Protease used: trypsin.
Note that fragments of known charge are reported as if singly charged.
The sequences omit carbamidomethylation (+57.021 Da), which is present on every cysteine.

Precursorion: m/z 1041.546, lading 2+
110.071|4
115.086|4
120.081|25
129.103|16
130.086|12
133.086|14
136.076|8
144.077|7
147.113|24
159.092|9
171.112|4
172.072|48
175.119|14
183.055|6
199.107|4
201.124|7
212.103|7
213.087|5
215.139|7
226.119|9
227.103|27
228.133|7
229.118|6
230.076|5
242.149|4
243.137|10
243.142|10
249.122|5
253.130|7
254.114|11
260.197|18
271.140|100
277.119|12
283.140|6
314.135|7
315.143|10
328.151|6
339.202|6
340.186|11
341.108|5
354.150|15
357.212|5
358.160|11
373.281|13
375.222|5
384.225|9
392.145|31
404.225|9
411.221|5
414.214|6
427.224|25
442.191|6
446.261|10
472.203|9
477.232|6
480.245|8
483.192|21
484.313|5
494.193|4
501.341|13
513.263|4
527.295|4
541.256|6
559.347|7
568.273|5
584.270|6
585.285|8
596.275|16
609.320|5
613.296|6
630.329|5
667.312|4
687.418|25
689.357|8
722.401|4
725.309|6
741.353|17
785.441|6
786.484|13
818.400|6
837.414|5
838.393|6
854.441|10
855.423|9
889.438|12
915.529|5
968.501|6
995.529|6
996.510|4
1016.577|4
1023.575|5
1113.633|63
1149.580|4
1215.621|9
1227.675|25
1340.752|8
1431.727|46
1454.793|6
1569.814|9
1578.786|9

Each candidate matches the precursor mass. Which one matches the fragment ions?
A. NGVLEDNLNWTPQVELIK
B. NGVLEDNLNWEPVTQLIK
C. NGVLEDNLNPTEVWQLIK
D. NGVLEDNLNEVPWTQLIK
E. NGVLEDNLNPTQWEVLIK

Option C. Looking at matched b and y ions, we get 13 for A, 14 for B, 18 for C, 14 for D and 15 for E.

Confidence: high
Identified fragments: y1-H2O (129.10), y1-NH3 (130.09), a2 (144.08), y1 (147.11), imm. W (159.09), internal PT-CO (171.11), b2 (172.07), internal PT (199.11), internal EV-CO (201.12), internal NP (212.10), internal NL (228.13), internal EV (229.12), internal DN (230.08), internal QL (242.15), a3 (243.14), b3-H2O (253.13), b3-NH3 (254.11), y2 (260.20), b3 (271.14), internal WQ (315.14), internal PTE (328.15), internal LED (358.16), y3 (373.28), b4 (384.23), internal VWQ (414.21), internal NPTE (442.19), internal LEDN (472.20), y4-NH3 (484.31), y4 (501.34), b5 (513.26), internal VWQL (527.30), internal PTEVW (613.30), y5 (687.42), b7-NH3 (725.31), internal PTEVWQ (741.35), y6 (786.48), b8-H2O (837.41), b8-NH3 (838.39), b8 (855.42), y7 (915.53), y8 (1016.58), y9 (1113.63), y10 (1227.68), y11 (1340.75), y12 (1454.79), y13 (1569.81)